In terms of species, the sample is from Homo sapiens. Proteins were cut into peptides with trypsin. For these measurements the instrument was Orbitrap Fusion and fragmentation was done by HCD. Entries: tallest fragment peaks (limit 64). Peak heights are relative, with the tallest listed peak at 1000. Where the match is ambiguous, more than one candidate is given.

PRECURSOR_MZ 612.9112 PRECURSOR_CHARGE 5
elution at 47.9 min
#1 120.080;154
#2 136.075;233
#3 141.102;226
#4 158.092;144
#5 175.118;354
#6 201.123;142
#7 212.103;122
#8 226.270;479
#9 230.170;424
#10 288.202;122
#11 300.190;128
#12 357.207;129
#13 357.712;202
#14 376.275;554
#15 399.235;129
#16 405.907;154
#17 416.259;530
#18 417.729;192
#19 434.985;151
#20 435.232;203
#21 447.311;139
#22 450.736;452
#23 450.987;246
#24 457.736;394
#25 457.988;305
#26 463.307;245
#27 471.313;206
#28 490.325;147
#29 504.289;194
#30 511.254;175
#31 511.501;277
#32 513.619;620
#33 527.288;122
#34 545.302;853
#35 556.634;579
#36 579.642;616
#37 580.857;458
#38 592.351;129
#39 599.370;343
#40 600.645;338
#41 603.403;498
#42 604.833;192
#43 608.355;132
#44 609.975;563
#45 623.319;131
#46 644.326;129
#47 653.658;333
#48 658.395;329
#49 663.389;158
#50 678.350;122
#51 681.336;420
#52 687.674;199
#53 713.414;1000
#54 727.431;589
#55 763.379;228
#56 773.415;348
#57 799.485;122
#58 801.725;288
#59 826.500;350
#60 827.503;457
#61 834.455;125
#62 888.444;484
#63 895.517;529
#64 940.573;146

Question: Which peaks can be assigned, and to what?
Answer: 175.118 is y_1 +R, 288.202 is y_2 +L, 416.259 is y_3 +Q, 545.302 is y_4 +E, 658.395 is y_5 +L, 773.415 is y_6 +D, 888.444 is y_7 +D, 608.355 is b_6(2+), 405.907 is b_6(3+), 513.619 is b_8(3+) +WH, 834.455 is b_9(2+) +E, 556.634 is b_9(3+), 609.975 is b_10(3+) +C[Carbamidomethyl], 653.658 is b_11(3+) +M, 763.379 is b_14(3+) +TLD, 801.725 is b_15(3+) +D, 158.092 is y_1-17, 399.235 is y_3-17, 527.288 is y_4-18, 230.170 is whole tag

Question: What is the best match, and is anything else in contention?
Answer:
1. [TMT6plex]-IRDDK[TMT6plex]EWHEC[Carbamidomethyl]MTLDDLEQLR [99%]